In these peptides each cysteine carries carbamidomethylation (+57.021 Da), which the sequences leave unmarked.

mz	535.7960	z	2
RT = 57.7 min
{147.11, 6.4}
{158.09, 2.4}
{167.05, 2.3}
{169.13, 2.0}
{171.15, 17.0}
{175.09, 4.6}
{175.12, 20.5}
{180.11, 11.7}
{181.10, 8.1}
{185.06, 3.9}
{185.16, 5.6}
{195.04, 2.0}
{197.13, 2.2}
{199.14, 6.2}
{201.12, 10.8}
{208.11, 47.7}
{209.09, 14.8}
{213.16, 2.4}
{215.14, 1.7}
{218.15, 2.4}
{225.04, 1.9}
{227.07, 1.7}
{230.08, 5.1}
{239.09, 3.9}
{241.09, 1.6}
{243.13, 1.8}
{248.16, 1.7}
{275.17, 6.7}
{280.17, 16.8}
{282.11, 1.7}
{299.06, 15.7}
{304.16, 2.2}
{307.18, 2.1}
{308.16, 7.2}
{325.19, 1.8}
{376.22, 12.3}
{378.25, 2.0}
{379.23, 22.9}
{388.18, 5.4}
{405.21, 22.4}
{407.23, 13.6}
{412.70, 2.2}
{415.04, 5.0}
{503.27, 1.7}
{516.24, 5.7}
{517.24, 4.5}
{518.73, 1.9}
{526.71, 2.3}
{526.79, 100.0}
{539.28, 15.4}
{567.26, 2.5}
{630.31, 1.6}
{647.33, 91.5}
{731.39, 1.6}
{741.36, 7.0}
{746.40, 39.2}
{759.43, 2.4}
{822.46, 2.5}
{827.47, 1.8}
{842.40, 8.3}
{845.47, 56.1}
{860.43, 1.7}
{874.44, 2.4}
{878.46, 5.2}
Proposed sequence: QPVVIETER, 99%
PTMs: none; Formula: C46H79N13O16; Error: +0.6 ppm; Share of listed intensity explained: 70%; Bonds covered: 6 of 8; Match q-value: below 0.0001; Measured neutral mass: 1069.577 Da; Order taken from the database: Q1-P2, I5-E6
Marked peaks: {"158.09": "y1-NH3", "169.13": "internal PV-CO", "171.15": "internal VV-CO", "175.12": "y1", "185.16": "internal VI-CO", "197.13": "internal PV", "199.14": "internal VV", "208.11": "b2-H2O", "209.09": "b2-NH3", "213.16": "internal VI", "215.14": "internal IE-CO", "243.13": "internal IE", "304.16": "y2", "307.18": "b3-H2O", "308.16": "b3-NH3", "325.19": "b3", "388.18": "y3-NH3", "405.21": "y3", "407.23": "b4-NH3", "516.24": "y4-H2O", "526.79": "precursor-H2O 2+", "630.31": "y5-NH3", "647.33": "y5", "746.40": "y6", "845.47": "y7", "878.46": "b8-H2O"}

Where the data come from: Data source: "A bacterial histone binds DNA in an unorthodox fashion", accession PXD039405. Conditions of this sample: organism: Bdellovibrio bacteriovorus; material: cells; extract: whole cell extract; method: Q Exactive, HCD, 120 min gradient. Peptides were generated by digestion with trypsin. Fragmentation by HCD.